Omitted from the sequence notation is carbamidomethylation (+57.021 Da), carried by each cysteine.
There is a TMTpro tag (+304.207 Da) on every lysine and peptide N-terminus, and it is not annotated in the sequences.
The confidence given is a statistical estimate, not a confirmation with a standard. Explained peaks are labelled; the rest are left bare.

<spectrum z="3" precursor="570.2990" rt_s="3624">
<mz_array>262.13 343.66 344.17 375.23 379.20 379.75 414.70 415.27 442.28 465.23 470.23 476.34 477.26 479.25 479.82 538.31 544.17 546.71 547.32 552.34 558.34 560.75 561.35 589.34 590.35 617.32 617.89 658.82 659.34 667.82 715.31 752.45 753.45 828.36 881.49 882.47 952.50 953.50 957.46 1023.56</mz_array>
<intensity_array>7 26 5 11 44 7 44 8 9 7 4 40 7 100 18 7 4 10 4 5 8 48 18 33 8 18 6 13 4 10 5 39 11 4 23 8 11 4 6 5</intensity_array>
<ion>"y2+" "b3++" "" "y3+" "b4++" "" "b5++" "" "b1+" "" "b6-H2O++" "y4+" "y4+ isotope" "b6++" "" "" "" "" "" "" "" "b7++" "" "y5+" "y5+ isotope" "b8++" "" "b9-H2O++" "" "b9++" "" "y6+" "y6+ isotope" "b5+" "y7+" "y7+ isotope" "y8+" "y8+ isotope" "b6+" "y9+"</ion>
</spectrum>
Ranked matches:
1) HEDAAEYLTLSR, almost certain
Elemental formula: C68[13C]7H118N18[15N]2O25 | Calculated mass: 1707.8753 Da | Mass error: -0.0 ppm | Matched intensity: 82% | Bonds covered: 9 of 11 | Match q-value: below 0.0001 | From protein: TraB protein (KY5_2571, A0A291Q7A6) | Residues: 180-191 | Organism: Streptomyces formicae

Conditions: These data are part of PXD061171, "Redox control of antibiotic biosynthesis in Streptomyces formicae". The sample originates from Streptomyces formicae. Experimental condition: material: whole-cell biomass; medium: SFM agar; time: 5 days growth. For digestion, trypsin was used. Instrument = Orbitrap Eclipse; fragmentation = CID. Fragments were measured at unit resolution, so match them within 0.5 m/z.